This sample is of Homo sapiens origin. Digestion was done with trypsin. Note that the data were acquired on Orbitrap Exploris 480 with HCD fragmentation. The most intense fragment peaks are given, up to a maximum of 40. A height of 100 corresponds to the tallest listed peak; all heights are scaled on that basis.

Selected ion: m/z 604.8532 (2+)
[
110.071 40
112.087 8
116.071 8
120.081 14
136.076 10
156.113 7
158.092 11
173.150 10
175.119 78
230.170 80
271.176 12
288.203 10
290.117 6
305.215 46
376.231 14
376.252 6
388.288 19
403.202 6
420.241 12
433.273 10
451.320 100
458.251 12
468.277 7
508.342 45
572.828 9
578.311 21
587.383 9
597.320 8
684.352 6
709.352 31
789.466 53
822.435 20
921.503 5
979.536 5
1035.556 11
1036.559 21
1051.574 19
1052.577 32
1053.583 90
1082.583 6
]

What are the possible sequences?
(+304.21)-DSAMLVLR, 0.99

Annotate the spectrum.
175.12 y1; 288.20 y2; 789.47 y7; 420.24 b1; 578.31 b3; 709.35 b4; 822.44 b5; 921.50 b6; 158.09 y1-NH3; 271.18 y2-NH3; 290.12 internal SAM; 403.20 internal SAML; 112.09 imm R-NH3; 305.22 tag ion

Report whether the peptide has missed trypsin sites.
No.

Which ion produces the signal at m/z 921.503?
At m/z 921.503: b6, corresponding to the first 6 residues (DSAMLV), charge 1+.

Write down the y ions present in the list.
y1, y2 and y7.

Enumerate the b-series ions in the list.
b1, b3, b4, b5 and b6.